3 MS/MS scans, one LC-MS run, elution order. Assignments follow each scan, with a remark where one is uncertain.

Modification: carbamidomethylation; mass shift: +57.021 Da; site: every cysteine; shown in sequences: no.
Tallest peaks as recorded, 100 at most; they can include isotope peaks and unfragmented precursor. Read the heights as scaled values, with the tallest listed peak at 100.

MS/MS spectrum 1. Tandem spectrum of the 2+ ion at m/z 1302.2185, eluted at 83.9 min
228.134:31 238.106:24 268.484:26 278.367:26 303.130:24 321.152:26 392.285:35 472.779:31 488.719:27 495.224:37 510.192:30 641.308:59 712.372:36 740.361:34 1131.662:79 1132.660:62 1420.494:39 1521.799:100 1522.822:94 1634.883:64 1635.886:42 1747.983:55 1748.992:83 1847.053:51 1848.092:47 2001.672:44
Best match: WSRPGDRILDIDIPLSVGILDPR
Conf.: tentative
What each peak is: 1522.822: y14+; 1748.992: y16+; 1634.883: b14+; 1747.983: b15+; 1635.886: b14+ M+1

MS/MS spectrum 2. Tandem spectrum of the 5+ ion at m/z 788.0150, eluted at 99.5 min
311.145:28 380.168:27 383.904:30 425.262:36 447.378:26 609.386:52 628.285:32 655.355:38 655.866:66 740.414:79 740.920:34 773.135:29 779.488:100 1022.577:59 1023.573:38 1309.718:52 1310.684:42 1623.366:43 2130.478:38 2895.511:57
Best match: LDLLEEKEGSLSPASVGSDTLSDLGISSLQDGLALHIR
Conf.: tentative
What each peak is: 425.262: y3+; 609.386: y5+; 779.488: y7+; 1022.577: y9+; 1309.718: y12+; 655.355: y12++; 740.414: y14++; 740.920: y14++ M+1; 1023.573: y9+ M+1

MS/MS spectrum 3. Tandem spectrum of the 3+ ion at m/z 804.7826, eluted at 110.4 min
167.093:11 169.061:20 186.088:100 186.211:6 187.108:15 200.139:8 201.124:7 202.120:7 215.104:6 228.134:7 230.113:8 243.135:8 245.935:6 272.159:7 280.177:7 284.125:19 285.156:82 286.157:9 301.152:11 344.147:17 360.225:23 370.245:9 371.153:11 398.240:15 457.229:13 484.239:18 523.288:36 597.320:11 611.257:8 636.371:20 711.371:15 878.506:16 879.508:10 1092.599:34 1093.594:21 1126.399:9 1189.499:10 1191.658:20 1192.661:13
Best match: GQVLPADSLLNLVDVELIYGGVK
Conf.: fairly confident
Theoretical neutral mass: 2411.3312 Da
Protein: Acetyl-CoA carboxylase 2 (ACACB, O00763)
Protein positions: 801-823
What each peak is: 360.225: y4+; 523.288: y5+; 636.371: y6+; 878.506: y8+; 1092.599: y10+; 1191.658: y11+; 186.088: b2+; 285.156: b3+; 398.240: b4+; 169.061: b2-NH3+; 370.245: a4+; 187.108: int(VD-CO); 200.139: int(QV-CO); 201.124: int(SL); 215.104: int(VD); 228.134: int(QV); 243.135: int(EL); 284.125: int(PAD); 344.147: int(DVE); 457.229: int(DVEL); 484.239: int(PADSL); 286.157: b3+ M+1; 879.508: y8+ M+1; 1093.594: y10+ M+1; 1192.661: y11+ M+1

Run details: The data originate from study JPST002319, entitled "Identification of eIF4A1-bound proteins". Species sampled: Homo sapiens. The sample: strain: HEK293; material: cells; extract: streptavidin pulldown; silac mix: light naive cells vs heavy SBP-tagged eIF4A1-expressing cells. Digest: trypsin. The experiment used Q Exactive as its mass spectrometer.